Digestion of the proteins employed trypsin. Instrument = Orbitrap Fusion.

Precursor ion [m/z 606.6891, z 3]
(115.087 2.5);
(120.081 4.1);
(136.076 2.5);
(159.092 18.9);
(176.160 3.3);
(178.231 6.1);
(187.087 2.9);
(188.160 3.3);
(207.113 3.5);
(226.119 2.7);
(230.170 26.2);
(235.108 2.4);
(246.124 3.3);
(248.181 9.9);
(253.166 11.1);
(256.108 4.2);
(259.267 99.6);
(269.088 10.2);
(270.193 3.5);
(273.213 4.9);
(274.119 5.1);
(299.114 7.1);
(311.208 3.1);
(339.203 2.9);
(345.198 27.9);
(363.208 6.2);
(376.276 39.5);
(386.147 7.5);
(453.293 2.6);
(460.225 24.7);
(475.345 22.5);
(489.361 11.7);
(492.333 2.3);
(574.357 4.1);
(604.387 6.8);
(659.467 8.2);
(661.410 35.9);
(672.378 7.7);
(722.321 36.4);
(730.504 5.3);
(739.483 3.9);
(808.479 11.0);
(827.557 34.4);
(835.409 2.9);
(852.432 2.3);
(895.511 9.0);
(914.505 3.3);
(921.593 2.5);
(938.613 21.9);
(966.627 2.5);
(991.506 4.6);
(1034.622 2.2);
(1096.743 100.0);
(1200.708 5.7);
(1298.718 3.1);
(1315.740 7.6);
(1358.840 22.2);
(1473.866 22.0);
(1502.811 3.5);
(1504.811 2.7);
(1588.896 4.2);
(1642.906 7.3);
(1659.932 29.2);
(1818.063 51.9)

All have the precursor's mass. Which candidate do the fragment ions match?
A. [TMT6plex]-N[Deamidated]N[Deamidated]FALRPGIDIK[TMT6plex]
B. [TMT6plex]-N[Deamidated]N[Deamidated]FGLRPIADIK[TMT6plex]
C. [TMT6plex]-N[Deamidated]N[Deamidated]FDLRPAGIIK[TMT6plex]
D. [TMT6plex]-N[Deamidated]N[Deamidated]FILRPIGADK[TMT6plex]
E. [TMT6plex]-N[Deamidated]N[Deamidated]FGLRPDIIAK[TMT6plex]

C, namely [TMT6plex]-N[Deamidated]N[Deamidated]FDLRPAGIIK[TMT6plex].

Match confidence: secure
Ions assigned:
y1	376.276
y2	489.361
y4	659.467
y5	730.504
y6	827.557
y7^2+	492.333
y8	1096.743
y10	1358.840
y11	1473.866
b1	345.198
b2	460.225
b4	722.321
b5	835.409
b6	991.506
y7-NH3	966.627
parent	1818.063
PAG internal	226.119
LR internal	270.193
PAGI internal	339.203
immonium F	120.081
tag ion	230.170